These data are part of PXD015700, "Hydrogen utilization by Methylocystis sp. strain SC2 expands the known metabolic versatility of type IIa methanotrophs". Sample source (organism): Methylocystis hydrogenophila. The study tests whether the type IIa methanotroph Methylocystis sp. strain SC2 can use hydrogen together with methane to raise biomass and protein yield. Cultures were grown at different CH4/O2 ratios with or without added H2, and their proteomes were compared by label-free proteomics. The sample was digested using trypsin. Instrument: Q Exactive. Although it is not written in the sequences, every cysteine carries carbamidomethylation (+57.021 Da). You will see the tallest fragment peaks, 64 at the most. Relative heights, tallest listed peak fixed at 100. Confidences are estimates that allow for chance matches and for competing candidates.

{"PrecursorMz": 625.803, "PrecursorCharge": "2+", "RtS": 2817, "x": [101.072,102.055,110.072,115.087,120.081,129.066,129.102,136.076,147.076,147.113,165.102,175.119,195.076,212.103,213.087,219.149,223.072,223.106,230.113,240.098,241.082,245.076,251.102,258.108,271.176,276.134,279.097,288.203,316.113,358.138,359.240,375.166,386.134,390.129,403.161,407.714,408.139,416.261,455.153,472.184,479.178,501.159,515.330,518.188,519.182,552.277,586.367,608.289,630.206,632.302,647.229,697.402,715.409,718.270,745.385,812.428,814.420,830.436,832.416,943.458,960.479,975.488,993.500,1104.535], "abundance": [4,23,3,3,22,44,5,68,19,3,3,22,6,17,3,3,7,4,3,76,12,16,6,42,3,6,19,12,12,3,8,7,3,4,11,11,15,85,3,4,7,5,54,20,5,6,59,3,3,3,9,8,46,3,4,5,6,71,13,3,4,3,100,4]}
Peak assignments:
ion	m/z
y(1)	175.12
y(2)	288.20
y(3)	359.24
y(4)	416.26
y(5)	515.33
y(6)	586.37
y(7)	715.41
y(8)	830.44
y(9)	993.50
b(2)	258.11
y(2)-NH3	271.18
y(7)-H2O	697.40
y(8)-H2O	812.43
y(9)-H2O	975.49
y(10)-NH3	1104.54
y(10)-H2O 2+	552.28
b(2)-H2O	240.10
b(2)-NH3	241.08
b(3)-H2O	403.16
b(4)-H2O	518.19
b(5)-H2O	647.23
b(6)-H2O	718.27
a(1)	102.06
a(2)	230.11
int(GA)	129.07
int(DE)	245.08
int(YD-CO)	251.10
int(YD)	279.10
int(DEA)	316.11
int(YDE-H2O)	390.13
int(YDE)	408.14
int(YDEA)	479.18
immonium Q	101.07
immonium Y	136.08
Leading candidate: EQYDEAVGALR (0.99)
Formula: C53H83N15O20
Theoretical neutral mass: 1249.5939 Da
Intensity explained: 83%
Stretches of unproven order: E1-Q2
Likely interfering peptide: AAFQSLEEQAR [z=2] - y(5) 632.30, y(6) 745.39, y(7) 832.42, y(8) 960.48